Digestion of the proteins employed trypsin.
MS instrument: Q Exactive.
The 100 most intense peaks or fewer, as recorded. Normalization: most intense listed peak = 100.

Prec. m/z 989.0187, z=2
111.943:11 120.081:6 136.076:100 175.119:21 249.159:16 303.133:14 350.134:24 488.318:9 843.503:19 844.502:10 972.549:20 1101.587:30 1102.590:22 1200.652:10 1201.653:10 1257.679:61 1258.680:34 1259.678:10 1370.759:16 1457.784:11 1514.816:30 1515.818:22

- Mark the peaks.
  136.076: Imm-Y
175.119: y(1)
350.134: b(3)
488.318: y(4)
843.503: y(8)
844.502: y(8) iso1
972.549: y(9)
1101.587: y(10)
1102.590: y(10) iso1
1200.652: y(11)
1201.653: y(11) iso1
1257.679: y(12)
1258.680: y(12) iso1
1259.678: y(12) iso2
1370.759: y(13)
1457.784: y(14)
1514.816: y(15)
1515.818: y(15) iso1

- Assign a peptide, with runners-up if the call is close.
  #1 ADYLGSLGVEEGGLQSLIR [high]

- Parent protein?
  Ribosome-binding ATPase YchF (ychF, Q31QT3), residues 253 to 271.

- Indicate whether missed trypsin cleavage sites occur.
  None.

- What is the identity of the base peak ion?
  m/z 136.076 is labelled Imm-Y, which refers to the immonium ion of tyrosine.